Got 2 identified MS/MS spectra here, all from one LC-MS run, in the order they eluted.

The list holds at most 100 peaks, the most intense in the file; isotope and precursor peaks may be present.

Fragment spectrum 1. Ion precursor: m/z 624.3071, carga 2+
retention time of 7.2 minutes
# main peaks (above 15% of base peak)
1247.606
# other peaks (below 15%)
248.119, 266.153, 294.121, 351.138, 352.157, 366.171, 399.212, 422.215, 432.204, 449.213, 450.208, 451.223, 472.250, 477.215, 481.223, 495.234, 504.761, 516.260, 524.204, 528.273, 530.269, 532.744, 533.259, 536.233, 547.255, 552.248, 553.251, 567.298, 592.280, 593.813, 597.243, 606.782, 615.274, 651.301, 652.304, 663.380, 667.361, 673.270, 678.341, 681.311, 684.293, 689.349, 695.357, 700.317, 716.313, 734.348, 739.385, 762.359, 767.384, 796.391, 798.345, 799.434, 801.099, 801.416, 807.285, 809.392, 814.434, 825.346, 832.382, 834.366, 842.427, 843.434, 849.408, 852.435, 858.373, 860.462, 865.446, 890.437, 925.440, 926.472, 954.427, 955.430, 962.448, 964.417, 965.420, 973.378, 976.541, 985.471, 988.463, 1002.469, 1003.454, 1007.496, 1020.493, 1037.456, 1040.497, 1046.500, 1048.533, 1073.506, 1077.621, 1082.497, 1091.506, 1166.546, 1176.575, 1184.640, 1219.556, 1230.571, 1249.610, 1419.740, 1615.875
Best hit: RQNPAQFC(cam)AR (high, 90%)
Elemental formula: C51H82N20O15S
Mass error: +0.6 ppm
Bonds covered: 7 of 9
Species: Mus musculus
Residues the ladder does not order: Q2-N3, P4-A5
Matched peaks: parent+ at 1247.606; b6+ at 695.357; y4-NH3+ at 536.233; y7+ at 849.408; b5+ at 567.298; a7+ at 814.434; b8+ at 1002.469; y7-NH3+ at 832.382; y9+ at 1091.506; b6-NH3+ at 678.341; y5+ at 681.311; b3+ at 399.212; a6+ at 667.361; b9+ at 1073.506; b7+ at 842.427

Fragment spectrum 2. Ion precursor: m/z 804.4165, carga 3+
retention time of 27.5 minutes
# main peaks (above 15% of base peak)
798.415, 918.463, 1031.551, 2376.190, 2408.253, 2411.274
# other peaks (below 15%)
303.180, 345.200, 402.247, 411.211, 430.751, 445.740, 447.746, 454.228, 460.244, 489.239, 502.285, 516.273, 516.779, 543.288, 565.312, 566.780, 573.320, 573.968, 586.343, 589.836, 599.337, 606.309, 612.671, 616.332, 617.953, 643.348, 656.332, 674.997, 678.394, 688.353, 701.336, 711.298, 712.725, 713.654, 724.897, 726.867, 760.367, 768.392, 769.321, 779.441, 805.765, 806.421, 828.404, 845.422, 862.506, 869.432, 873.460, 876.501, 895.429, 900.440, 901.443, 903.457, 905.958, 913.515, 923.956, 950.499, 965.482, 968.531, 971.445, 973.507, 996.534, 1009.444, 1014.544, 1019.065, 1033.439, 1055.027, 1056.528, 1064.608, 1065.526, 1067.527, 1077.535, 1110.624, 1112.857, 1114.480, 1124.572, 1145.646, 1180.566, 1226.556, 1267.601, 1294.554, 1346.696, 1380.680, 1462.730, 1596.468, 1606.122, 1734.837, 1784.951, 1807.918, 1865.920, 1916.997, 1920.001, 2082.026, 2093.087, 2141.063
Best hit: GLRDFDTLLLSDDGNTLYVGAR (very high, 99%)
Elemental formula: C105H167N29O36
Mass error: +6.1 ppm
Bonds covered: 11 of 21
Species: Mus musculus
Residues the ladder does not order: G1-L8, G14-N15, G20-R22
Matched peaks: b8+ at 918.463; b9+ at 1031.551; parent-H2O+++ at 798.415; y5+ at 565.312; y11+ at 1180.566; y4+ at 402.247; y6+ at 678.394; b11++ at 616.332; y12+ at 1267.601; b8-H2O+ at 900.440; b12+ at 1346.696; y10+ at 1065.526; y9+ at 950.499; y3+ at 303.180; b19++ at 1055.027; y7+ at 779.441; b9++ at 516.273; b17++ at 923.956; b8-H2O+ isotope at 901.443; y13+ at 1380.680; b9-NH3+ at 1014.544; y17-NH3++ at 903.457

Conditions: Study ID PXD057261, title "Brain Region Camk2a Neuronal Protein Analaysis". The sample derives from Mus musculus. Sample conditions: extract: BONCAT-labelled protein enrichment (DBCO beads). The sample was digested using trypsin. For these measurements the instrument was timsTOF Pro.